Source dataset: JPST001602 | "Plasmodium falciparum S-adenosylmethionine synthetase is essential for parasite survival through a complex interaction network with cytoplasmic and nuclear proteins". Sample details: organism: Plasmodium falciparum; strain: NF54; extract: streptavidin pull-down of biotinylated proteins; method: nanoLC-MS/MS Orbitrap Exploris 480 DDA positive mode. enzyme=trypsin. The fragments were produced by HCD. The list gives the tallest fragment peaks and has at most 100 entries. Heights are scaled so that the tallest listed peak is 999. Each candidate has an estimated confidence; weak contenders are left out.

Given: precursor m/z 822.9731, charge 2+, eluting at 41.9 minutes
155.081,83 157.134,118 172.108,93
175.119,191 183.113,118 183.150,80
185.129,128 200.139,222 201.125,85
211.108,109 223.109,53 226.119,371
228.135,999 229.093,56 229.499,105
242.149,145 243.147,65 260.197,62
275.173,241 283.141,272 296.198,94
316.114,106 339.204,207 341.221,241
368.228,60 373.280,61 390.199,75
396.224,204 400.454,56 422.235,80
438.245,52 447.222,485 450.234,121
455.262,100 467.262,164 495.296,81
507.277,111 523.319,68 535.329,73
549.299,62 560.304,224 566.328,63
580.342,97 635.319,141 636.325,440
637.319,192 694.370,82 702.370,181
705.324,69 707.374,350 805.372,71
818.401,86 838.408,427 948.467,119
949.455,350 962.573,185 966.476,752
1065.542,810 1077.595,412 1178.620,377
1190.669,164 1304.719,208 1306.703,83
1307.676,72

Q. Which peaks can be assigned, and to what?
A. {"y2 +IK": 260.20, "y3 +L": 373.28, "y8": 962.57, "y9 +D": 1077.60, "y10 +I": 1190.67, "y11 +N": 1304.72, "b2 +IN": 228.14, "b3 +I": 341.22, "b4 +N": 455.26, "b2-NH3": 211.11, "a2": 200.14}

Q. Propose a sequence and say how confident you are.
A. ININIDSFQNILIK
Confidence: confident
Could also be: -

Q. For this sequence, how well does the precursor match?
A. The m/z calculates to 822.9696, so the error is +4.2 ppm.

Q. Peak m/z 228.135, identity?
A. The ion b2 accounts for m/z 228.135: the first 2 residues (IN), charge 1+.